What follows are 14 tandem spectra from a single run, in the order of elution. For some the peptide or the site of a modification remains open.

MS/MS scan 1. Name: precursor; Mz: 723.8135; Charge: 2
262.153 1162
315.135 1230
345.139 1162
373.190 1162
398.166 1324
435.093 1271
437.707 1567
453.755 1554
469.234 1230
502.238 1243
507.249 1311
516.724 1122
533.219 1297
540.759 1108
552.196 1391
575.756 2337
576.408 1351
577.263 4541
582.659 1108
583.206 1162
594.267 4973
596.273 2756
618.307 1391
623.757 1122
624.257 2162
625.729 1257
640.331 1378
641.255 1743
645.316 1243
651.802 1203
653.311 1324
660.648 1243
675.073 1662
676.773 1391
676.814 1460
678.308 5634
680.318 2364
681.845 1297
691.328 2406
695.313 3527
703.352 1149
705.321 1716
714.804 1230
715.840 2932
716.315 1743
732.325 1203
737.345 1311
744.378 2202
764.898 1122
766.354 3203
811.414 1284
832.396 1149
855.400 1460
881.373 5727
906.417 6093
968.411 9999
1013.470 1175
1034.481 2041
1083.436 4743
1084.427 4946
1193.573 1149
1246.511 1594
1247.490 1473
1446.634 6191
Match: VTYDSDATSSAC[Propionamide]R
Reliability: very strong, 99%
Could also be: none
Peaks accounted for:
594.267,y5
695.313,y6
766.354,y7
881.373,y8
968.411,y9
1083.436,y10
1246.511,y11
623.757,y11²⁺
533.219,y10-H2O²⁺
714.804,p-H2O²⁺

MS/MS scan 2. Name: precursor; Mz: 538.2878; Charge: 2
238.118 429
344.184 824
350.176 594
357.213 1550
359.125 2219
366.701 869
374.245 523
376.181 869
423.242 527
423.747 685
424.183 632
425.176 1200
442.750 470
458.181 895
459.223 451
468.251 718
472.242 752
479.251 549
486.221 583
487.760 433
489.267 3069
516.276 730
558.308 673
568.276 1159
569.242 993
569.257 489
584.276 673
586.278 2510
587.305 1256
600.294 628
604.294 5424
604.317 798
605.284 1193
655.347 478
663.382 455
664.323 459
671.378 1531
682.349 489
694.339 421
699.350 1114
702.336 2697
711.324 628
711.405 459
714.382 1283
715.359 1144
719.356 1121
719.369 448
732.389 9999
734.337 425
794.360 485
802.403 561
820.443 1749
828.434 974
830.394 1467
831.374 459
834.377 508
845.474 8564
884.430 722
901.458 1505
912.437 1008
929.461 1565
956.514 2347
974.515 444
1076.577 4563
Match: ITEKDDQVK
Reliability: very strong, 99%
Could also be: none
Peaks accounted for:
374.245,y3
489.267,y4
604.294,y5
732.389,y6
366.701,y6²⁺
344.184,b3
587.305,b5
702.336,b6
830.394,b7
929.461,b8
357.213,y3-NH3
472.242,y4-NH3
586.278,y5-H2O
714.382,y6-H2O
715.359,y6-NH3
912.437,b8-NH3
802.403,a7

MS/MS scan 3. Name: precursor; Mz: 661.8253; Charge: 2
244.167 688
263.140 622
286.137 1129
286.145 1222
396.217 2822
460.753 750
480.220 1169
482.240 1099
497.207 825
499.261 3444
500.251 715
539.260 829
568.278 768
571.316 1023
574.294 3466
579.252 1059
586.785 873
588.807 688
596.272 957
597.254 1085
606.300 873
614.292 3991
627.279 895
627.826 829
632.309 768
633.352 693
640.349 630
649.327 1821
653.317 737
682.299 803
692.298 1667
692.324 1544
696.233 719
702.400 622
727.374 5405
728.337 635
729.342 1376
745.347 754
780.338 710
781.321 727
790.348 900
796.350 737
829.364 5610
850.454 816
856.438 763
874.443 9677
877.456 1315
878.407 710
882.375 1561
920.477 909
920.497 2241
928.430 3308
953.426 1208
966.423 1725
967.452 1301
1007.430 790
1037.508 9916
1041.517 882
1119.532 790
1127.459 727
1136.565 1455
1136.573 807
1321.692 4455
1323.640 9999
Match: GEVYFIDHNTK
Reliability: very strong, 99%
Could also be: none
Peaks accounted for:
499.261,y4
614.292,y5
727.374,y6
874.443,y7
1037.508,y8
1136.573,y9
286.137,b3
596.272,b5
482.240,y4-NH3
856.438,y7-H2O
568.278,a5
480.220,int. IDHN

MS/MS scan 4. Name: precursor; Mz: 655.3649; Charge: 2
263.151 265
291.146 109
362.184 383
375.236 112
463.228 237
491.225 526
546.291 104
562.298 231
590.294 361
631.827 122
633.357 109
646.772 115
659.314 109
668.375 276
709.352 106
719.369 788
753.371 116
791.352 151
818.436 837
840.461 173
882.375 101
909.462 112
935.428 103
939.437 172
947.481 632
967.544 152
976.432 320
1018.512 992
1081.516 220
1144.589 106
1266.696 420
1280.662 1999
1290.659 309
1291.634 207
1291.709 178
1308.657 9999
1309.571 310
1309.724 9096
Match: SRTPSLPTPPTR
Reliability: weak, 60%
Could also be: none
Peaks accounted for:
668.375,y6
840.461,b8
1309.724,p

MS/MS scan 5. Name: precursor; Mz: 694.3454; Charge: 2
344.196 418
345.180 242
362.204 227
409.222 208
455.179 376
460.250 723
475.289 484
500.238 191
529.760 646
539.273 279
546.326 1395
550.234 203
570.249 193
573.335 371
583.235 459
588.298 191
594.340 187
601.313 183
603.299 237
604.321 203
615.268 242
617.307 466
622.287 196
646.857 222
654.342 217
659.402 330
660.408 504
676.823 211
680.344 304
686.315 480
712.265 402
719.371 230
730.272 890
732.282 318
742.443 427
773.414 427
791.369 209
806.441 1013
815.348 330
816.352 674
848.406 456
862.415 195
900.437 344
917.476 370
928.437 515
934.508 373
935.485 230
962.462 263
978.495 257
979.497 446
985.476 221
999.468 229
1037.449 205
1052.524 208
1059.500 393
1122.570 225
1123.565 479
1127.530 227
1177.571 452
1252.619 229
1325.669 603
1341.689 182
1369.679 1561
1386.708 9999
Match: HQAFMAELAQNK
Reliability: strong, 90%
Could also be: none
Peaks accounted for:
460.250,y4
573.335,y5
773.414,y7
615.268,b5
815.348,b7
928.437,b8
999.468,b9
500.238,b9²⁺
1127.530,b10
900.437,a8

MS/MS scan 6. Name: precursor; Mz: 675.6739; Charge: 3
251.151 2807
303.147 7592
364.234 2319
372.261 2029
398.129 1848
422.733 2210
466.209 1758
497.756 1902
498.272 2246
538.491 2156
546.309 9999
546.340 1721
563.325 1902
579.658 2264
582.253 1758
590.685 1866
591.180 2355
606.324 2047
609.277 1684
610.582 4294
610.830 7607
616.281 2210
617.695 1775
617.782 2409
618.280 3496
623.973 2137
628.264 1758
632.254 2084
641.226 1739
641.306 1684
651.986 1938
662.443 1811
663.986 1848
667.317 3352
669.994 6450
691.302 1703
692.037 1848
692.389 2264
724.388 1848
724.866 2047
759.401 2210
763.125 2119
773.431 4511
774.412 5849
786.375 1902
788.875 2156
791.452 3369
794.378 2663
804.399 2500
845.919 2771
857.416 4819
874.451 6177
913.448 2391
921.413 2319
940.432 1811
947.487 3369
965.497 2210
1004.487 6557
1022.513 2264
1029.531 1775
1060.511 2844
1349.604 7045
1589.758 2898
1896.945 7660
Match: QAHILLDC[Propionamide]GEDNVC[Propionamide]KPK
Reliability: very strong, 99%
Could also be: none
Peaks accounted for:
372.261,y3
546.309,y4
874.451,y7
1060.511,y9
617.782,y10²⁺
1349.604,y11
913.448,y15²⁺
1896.945,y16
563.325,b5
791.452,b7
965.497,b8
1022.513,b9
857.416,y7-NH3
609.277,y10-NH3²⁺
773.431,b7-H2O
774.412,b7-NH3
947.487,b8-H2O
1004.487,b9-H2O
669.994,p-NH3³⁺
251.151,int. HI
364.234,int. HIL
618.280,y10²⁺ isotope

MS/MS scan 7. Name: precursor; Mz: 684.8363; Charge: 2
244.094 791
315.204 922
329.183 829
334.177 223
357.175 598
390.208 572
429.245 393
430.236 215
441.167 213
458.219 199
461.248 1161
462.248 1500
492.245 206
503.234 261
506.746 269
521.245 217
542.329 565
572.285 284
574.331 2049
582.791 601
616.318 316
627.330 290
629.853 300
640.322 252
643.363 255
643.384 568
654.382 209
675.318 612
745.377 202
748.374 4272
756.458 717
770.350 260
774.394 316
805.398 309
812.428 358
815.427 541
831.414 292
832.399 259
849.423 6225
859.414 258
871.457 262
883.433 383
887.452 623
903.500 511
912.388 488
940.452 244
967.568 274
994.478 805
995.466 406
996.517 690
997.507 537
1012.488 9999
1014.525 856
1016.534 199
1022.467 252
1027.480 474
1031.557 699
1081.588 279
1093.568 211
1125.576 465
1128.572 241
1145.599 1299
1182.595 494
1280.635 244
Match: DAGIYTC[Propionamide]IATNR
Reliability: very strong, 99%
Could also be: none
Peaks accounted for:
390.208,y3
461.248,y4
574.331,y5
748.374,y6
849.423,y7
1012.488,y8
506.746,y8²⁺
1125.576,y9
1182.595,y10
627.330,y11²⁺
244.094,b3
357.175,b4
831.414,y7-H2O
832.399,y7-NH3
994.478,y8-H2O
995.466,y8-NH3
582.791,y10-H2O²⁺
329.183,a4
334.177,int. GIY

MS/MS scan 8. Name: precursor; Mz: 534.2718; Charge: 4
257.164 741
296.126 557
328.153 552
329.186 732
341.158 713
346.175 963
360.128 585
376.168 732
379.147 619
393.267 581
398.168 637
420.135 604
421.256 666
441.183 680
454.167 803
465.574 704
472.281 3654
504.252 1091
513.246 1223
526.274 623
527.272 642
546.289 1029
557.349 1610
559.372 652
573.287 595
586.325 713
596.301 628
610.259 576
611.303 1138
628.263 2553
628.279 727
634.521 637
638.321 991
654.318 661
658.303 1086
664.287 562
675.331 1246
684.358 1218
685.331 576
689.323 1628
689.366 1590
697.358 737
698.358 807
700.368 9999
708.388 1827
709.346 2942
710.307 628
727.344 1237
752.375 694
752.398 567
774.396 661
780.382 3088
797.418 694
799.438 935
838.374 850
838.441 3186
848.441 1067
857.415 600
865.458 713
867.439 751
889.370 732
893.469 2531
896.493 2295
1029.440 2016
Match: IAVHLC[Propionamide]NALVC[Propionamide]QVDNDHK
Reliability: strong, 90%
Could also be: none
Peaks accounted for:
513.246,y4
628.263,y5
727.344,y6
1029.440,y8
857.415,y14²⁺
421.256,b4
708.388,b6
893.469,b8
610.259,y5-H2O
710.307,y6-NH3
838.374,y7-NH3

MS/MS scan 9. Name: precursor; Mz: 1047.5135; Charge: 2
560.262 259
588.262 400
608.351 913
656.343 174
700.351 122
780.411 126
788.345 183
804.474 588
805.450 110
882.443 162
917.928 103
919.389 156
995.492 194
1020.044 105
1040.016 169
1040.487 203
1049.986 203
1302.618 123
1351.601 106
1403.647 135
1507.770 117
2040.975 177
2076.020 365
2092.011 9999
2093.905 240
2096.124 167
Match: SQDSGIAEMEELPVPHNIK
Reliability: strong, 90%
Could also be: none
Peaks accounted for:
608.351,y5
804.474,y7
882.443,y16²⁺
588.262,b6
788.345,b8
919.389,b9
917.928,b17²⁺
995.492,y18-NH3²⁺

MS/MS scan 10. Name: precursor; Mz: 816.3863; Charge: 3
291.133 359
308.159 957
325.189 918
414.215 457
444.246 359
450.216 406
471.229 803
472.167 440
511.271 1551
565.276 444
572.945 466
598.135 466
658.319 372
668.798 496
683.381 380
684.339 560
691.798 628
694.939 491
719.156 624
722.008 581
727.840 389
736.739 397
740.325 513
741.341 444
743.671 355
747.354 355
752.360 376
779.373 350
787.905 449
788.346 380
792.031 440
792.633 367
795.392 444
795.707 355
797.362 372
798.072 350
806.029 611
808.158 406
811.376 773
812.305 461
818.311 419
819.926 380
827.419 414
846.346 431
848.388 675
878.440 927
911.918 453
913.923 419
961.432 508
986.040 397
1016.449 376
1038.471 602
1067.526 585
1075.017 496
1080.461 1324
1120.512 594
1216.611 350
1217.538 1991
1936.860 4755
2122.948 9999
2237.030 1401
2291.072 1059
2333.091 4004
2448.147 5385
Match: NPIWNETLVYHGITDEDM[Oxidation]QR
Reliability: strong, 90%
Could also be: none
Peaks accounted for:
450.216,y3
1080.461,y9
1217.538,y10
740.325,y12²⁺
911.918,y15²⁺
1936.860,y16
2122.948,y17
2333.091,y19
325.189,b3
511.271,b4
684.339,b11²⁺
819.926,b14²⁺
788.346,y13-NH3²⁺
308.159,b3-NH3
414.215,int. IWN

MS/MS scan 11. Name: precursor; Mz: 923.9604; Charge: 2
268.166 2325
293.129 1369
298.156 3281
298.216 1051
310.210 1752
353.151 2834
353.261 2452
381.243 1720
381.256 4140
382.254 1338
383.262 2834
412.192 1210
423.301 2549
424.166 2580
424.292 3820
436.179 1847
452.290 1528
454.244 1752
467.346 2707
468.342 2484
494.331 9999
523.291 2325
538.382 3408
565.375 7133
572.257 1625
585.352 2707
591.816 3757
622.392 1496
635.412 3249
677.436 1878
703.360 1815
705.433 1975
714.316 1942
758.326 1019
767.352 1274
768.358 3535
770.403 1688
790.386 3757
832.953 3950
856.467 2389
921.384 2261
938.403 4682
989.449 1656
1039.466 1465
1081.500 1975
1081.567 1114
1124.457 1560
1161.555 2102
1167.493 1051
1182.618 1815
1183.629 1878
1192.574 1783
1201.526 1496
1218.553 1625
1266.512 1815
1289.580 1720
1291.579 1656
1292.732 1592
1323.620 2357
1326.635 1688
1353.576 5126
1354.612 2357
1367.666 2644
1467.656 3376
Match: APVLLAGTADGNTWM[Oxidation]WK
Reliability: strong, 90%
Could also be: none
Peaks accounted for:
767.352,y5
938.403,y7
1353.576,y12
790.386,y14²⁺
268.166,b3
381.256,b4
494.331,b5
565.375,b6
622.392,b7
703.360,y5-CH4SO
921.384,y7-NH3
989.449,y8-CH4SO
1218.553,y11-CH4SO
705.433,b8-H2O
310.210,int. PVL

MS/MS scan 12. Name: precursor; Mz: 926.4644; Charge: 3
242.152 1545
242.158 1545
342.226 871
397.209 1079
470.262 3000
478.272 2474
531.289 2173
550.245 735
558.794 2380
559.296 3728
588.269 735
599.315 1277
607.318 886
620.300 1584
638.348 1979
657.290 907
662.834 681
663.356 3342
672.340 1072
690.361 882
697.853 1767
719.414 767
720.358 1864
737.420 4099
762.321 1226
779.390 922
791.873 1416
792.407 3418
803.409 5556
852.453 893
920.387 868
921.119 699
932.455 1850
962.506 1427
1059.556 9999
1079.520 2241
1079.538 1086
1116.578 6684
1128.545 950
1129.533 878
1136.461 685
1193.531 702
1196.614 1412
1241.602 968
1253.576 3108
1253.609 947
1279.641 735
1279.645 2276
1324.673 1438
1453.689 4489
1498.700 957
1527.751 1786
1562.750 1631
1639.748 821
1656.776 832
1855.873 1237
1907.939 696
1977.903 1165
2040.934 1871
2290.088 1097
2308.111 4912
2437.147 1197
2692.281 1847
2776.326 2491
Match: LQVEPAVDTSGVQC[Propionamide]YGPGIEGQGVFR
Reliability: very strong, 99%
Could also be: none
Peaks accounted for:
478.272,y4
663.356,y6
792.407,y7
962.506,y9
1059.556,y10
1116.578,y11
558.794,y11²⁺
1279.641,y12
1453.689,y13
2040.934,y19
2308.111,y22
2437.147,y23
242.152,b2
470.262,b4
638.348,b6
737.420,b7
852.453,b8
1196.614,b12
1324.673,b13
1498.700,b14
2290.088,y22-H2O
719.414,b7-H2O
1079.538,b11-H2O
1855.873,b18-NH3
397.209,int. VEPA

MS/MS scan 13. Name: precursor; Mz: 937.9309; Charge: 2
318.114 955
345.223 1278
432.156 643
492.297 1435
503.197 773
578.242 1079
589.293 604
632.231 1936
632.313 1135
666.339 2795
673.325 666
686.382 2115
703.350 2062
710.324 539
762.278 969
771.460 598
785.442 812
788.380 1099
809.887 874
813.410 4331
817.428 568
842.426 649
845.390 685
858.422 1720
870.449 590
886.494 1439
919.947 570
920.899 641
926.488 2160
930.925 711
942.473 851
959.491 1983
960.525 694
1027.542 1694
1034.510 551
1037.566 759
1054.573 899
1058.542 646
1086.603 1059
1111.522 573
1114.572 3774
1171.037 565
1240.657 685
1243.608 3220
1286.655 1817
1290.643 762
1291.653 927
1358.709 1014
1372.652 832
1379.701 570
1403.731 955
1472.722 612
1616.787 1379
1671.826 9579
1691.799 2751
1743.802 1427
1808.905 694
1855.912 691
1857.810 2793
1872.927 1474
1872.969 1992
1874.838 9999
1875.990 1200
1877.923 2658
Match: MEGNAEESTLFC[Propionamide]FAVR
Reliability: very strong, 99%
Could also be: none
Peaks accounted for:
345.223,y3
492.297,y4
666.339,y5
813.410,y6
926.488,y7
1027.542,y8
1114.572,y9
1243.608,y10
1372.652,y11
1743.802,y15
318.114,b3
432.156,b4
503.197,b5
632.231,b6
1874.838,p

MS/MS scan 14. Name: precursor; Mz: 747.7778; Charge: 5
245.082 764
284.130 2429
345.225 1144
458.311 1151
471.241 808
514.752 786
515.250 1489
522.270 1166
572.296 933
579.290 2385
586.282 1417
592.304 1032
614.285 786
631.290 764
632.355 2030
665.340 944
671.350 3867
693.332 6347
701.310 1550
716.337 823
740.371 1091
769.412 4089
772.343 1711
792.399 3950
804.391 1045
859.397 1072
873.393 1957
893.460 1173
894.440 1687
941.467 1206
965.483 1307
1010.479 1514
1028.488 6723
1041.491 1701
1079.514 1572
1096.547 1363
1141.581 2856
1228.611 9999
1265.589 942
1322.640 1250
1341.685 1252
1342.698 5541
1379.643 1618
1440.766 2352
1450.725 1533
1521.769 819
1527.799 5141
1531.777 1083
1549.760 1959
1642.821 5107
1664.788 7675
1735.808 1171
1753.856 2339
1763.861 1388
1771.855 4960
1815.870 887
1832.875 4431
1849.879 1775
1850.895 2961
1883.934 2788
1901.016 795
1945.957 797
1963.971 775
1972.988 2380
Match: HVGDLGNVTADKDGVADVSIEDSVISLSGDHC[Propionamide]IIGR
Reliability: very strong, 99%
Could also be: none
Peaks accounted for:
345.225,y3
458.311,y4
632.355,y5
769.412,y6
941.467,y8
471.241,y8²⁺
1028.488,y9
514.752,y9²⁺
1141.581,y10
1228.611,y11
1341.685,y12
671.350,y12²⁺
1440.766,y13
1527.799,y14
1642.821,y15
1771.855,y16
1521.769,y29²⁺
522.270,b5
579.290,b6
693.332,b7
792.399,b8
893.460,b9
1079.514,b11
1322.640,b13
1379.643,b14
1549.760,b16
1664.788,b17
1763.861,b18
1850.895,b19
1963.971,b20
1010.479,y9-H2O
1753.856,y16-H2O
1531.777,b16-H2O
1832.875,b19-H2O
1945.957,b20-H2O
665.340,a7

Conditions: The sample was taken from Homo sapiens. Cortex homogenised, sarkosyl-insoluble fraction isolated by ultracentrifugation, FASP trypsin digestion with acrylamide alkylation, C18 desalting; nanoElute C18 90 min gradient on timsTOF Pro in DDA-PASEF mode. The sample: material: cerebral cortex; clinical group: Alzheimer disease; extract: sarkosyl-insoluble fraction. Enzymatic digestion was performed using trypsin. Recorded on timsTOF Pro.